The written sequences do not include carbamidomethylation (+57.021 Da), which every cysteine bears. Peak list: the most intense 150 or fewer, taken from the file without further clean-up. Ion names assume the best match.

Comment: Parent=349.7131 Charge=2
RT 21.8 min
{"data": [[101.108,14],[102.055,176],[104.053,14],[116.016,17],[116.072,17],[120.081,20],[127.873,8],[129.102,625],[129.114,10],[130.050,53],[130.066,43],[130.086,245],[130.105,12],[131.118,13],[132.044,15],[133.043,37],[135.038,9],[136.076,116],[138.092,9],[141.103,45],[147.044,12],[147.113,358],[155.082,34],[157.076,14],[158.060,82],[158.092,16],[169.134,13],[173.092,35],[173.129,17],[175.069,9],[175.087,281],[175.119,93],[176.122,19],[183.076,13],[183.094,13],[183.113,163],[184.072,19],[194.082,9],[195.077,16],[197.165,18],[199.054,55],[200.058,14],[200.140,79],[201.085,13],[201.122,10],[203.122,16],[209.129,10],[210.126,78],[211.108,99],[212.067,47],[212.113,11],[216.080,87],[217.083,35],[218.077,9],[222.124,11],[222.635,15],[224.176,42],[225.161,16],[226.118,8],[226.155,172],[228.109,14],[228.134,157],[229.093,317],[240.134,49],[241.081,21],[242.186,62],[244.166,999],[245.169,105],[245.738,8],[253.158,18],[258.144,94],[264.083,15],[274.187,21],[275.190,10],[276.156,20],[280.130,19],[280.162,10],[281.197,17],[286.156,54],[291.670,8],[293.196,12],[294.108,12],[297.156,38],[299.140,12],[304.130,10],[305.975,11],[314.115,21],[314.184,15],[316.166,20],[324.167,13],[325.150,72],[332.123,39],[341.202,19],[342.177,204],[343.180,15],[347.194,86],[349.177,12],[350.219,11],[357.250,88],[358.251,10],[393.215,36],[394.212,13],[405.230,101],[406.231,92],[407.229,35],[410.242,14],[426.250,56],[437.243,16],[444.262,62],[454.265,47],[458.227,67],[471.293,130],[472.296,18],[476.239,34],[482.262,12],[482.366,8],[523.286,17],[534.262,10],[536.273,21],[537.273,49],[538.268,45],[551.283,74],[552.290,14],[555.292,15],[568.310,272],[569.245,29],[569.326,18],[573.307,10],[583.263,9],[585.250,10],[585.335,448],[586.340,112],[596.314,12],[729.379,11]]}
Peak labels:
147.113: y1 +K
244.166: y2 +P
357.250: y3 +I
471.293: y4 +N
585.335: y6 +GG
228.134: b3 +IGG
342.177: b4 +N
129.102: y1-H2O
130.086: y1-NH3
226.155: y2-H2O
454.265: y4-NH3
568.310: y6-NH3
210.126: b3-H2O
324.167: b4-H2O
325.150: b4-NH3
200.140: a3
314.184: a4
341.202: parent-NH3^2
229.093: GGN internal
101.108: imm K
245.169: y2+i
343.180: b4+i
358.251: y3+i
472.296: y4+i
586.340: y6+i
ID: IGGNIPK
Estimated confidence: probable, 95%
Other possibilities: -
Formula: C31H55N9O9
Explained intensity: 56%
Bonds covered: 5 of 6
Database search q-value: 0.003
Taxon: Clostridioides difficile
Observed mass: 697.412 Da

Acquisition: The sample was obtained from Clostridioides difficile 630. The protein sample was treated with trypsin for digestion. Instrument = Q Exactive HF; fragmentation = HCD.